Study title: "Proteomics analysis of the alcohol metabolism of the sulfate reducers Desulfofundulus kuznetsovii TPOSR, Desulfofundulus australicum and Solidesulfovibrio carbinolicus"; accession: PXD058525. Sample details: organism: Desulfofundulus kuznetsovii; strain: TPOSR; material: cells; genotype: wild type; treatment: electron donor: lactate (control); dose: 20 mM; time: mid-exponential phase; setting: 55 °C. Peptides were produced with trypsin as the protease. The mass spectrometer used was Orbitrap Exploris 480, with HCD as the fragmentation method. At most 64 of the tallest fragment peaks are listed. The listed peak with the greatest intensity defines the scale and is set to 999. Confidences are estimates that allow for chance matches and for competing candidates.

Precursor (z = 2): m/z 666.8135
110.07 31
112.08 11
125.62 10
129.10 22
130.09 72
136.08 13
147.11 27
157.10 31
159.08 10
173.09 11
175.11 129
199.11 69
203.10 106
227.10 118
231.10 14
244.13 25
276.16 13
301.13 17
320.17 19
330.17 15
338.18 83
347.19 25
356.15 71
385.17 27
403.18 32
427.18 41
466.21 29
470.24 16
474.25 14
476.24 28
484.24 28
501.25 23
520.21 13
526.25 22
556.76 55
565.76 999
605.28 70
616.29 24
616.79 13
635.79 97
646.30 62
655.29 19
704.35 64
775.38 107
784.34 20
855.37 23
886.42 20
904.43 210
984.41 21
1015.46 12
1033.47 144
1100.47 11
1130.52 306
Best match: TTPEEAVEEAEK, 0.99
Modified residues: none; Elemental formula: C55H89N13O25; Bonds covered: 11 of 11; Neutral mass: 1331.612 Da; Residues the ladder does not order: none
What each peak is: {"147.11": "y1", "276.16": "y2", "347.19": "y3", "476.24": "y4", "605.28": "y5", "704.35": "y6", "775.38": "y7", "904.43": "y8", "1033.47": "y9", "1130.52": "y10", "565.76": "y10(2+)", "616.29": "y11(2+)", "203.10": "b2", "129.10": "y1-18", "130.09": "y1-17", "330.17": "y3-17", "886.42": "y8-18", "1015.46": "y9-18", "556.76": "y10-18(2+)", "175.11": "a2", "199.11": "int(TP)", "227.10": "int(PE)", "356.15": "int(PEE)", "427.18": "int(PEEA)", "526.25": "int(PEEAV)"}